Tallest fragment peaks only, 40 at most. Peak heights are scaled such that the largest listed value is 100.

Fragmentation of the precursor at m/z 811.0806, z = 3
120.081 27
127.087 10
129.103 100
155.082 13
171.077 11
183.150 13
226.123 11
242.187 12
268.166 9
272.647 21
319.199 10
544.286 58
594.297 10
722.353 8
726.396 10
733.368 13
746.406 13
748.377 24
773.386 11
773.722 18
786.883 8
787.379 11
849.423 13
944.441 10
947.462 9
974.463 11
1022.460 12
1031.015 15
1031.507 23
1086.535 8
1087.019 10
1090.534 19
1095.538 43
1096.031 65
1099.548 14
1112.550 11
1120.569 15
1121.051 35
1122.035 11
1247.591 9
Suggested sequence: IKELTERAEDEEELNAELTAK, 0.90
Precursor error: +3.0 ppm
Explained intensity: 46%
Bond coverage: 8 of 20
Neutral mass: 2430.220 Da
Assignments:
m/z 319.199: y3+
m/z 746.406: y7+
m/z 974.463: y17++
m/z 1031.015: y18++
m/z 1095.538: y19++
m/z 773.386: y20+++
m/z 242.187: b2+
m/z 722.353: b12++
m/z 786.883: b13++
m/z 129.103: y1-H2O+
m/z 1086.535: y19-H2O++
m/z 1087.019: y19-NH3++
m/z 773.722: y20+++ isotope
m/z 787.379: b13++ isotope
m/z 1096.031: y19++ isotope

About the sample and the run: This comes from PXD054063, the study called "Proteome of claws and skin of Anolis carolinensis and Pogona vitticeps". The study covers Anolis carolinensis and Pogona vitticeps. Sample details: material: back skin. The sample was digested using trypsin. Instrument and fragmentation method: Orbitrap Exploris 480, HCD.